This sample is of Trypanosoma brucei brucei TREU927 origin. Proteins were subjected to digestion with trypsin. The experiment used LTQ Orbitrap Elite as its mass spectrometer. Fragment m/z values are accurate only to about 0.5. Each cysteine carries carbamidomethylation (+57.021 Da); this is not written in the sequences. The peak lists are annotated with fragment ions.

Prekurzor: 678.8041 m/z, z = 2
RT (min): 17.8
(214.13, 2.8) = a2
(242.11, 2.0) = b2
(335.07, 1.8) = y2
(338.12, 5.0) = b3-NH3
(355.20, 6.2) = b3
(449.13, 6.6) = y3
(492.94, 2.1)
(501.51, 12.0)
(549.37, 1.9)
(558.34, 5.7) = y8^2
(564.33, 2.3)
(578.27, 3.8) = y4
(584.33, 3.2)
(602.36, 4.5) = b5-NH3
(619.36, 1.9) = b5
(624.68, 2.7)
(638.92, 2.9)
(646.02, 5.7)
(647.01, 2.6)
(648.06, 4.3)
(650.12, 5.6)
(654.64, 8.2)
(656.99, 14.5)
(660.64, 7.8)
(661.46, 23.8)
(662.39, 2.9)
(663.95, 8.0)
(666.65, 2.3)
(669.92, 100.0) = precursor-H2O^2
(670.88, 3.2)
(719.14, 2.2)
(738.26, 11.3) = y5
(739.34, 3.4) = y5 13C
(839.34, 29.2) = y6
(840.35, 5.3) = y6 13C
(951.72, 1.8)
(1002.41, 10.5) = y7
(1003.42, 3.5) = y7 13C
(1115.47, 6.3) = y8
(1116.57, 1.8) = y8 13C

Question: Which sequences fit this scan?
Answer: QLLYTCENCR (99%)

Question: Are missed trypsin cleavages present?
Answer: Count: 0.

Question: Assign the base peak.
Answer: The peak at m/z 669.92 is assigned to precursor-H2O^2, which represents the whole peptide after loss of water.